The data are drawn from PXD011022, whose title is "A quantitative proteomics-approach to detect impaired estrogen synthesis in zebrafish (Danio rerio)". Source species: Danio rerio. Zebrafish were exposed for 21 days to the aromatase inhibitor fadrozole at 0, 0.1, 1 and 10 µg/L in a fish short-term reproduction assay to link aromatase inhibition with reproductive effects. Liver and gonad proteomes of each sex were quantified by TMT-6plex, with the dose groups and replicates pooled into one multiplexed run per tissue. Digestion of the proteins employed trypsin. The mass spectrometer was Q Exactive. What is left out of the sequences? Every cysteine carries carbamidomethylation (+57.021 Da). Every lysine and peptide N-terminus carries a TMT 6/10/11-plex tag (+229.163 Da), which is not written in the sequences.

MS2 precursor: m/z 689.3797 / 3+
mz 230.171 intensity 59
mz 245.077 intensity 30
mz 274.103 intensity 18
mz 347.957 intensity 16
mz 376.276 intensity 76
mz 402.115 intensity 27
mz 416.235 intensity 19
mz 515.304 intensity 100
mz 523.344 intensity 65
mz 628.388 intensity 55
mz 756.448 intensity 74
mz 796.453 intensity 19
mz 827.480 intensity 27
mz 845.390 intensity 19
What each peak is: 376.276 y(1) +K, 523.344 y(2) +F, 796.453 y(4) +CI, 416.235 b(2) +AD, 515.304 b(3) +V, 628.388 b(4) +I, 756.448 b(5) +Q, 827.480 b(6) +A, 274.103 TGD internal, 230.171 whole tag
Peptide call: ADVIQATGDAVCIFK [confident]
Molecular formula: C86[13C]8H154N20[15N]2O27S; Calculated monoisotopic mass: 2065.1284 Da; Mass error: -5.4 ppm; Cleavages seen: 8 of 14; Protein match: FACT complex subunit SSRP1 (ssrp1a, F1QEB4); Location: 190-204; Species: Danio rerio; Precursor neutral mass: 2065.117 Da; Residues the ladder does not order: A1-D2, T7-V11, C12-I13